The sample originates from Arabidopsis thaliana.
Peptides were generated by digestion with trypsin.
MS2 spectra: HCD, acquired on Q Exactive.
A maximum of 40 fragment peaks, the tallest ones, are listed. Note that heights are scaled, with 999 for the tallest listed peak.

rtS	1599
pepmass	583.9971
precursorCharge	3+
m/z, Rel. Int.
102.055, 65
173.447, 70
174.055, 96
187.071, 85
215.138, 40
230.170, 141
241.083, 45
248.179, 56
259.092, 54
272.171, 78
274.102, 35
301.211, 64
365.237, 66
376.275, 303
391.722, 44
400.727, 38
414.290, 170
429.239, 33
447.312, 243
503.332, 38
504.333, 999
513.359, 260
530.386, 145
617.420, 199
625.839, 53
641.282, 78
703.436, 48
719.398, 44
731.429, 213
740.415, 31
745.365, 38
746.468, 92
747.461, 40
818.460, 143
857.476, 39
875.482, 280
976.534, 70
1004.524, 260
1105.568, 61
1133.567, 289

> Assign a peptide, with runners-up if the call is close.
1. (tmt)-AIVW(diox)SGEELGAK(tmt) (prob. 0.90)

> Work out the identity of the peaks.
504.333 is y3 | 376.275 is y1 | 1133.567 is b8 | 875.482 is b6 | 1004.524 is b7 | 513.359 is b3 | 447.312 is y2 | 731.429 is b4 | 617.420 is y4 | 414.290 is b2 | 818.460 is b5 | 230.170 is cleaved tag | 187.071 is internal GE | 976.534 is a7 | 102.055 is imm(E) | 1105.568 is a8 | 259.092 is internal EE | 703.436 is a4 | 241.083 is internal EE-18 | 857.476 is b6-18 | 274.102 is internal SGE

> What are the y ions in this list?
y1, y2, y3 and y4.

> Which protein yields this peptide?
Elongation factor G, chloroplastic (CPEFG, Q9SI75), residues 269 to 280; it is shared, with other genes numbering 3.